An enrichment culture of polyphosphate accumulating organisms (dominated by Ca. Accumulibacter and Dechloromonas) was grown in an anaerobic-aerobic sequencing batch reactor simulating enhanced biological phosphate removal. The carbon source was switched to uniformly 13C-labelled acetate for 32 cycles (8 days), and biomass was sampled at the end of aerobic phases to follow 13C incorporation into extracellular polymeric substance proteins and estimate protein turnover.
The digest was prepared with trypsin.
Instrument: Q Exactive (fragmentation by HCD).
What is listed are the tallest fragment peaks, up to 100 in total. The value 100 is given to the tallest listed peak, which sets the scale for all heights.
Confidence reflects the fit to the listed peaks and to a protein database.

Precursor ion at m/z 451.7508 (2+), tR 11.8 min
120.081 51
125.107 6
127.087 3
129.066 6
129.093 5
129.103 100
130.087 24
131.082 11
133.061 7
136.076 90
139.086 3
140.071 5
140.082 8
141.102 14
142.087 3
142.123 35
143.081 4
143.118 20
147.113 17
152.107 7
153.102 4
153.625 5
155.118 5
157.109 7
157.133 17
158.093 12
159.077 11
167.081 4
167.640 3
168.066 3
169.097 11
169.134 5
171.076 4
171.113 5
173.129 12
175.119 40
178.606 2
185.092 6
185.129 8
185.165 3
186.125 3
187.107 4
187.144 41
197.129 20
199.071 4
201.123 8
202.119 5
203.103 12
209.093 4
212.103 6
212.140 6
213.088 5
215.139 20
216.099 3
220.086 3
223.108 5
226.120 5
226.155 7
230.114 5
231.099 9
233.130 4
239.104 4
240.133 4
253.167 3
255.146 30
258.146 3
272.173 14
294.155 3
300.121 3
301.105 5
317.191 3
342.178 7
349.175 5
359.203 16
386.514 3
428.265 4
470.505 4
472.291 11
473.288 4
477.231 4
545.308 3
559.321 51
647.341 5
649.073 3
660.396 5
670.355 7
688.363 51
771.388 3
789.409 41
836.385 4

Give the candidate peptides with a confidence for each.
ITESLSPR
Estimated probability: 99%

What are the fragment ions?
157.109  y1-18
158.093  y1-17
175.119  y1
187.144  a2
197.129  b2-18
215.139  b2
255.146  y2-17
272.173  y2
342.178  y3-17
359.203  y3
472.291  y4
559.321  y5
670.355  y6-18
688.363  y6
789.409  y7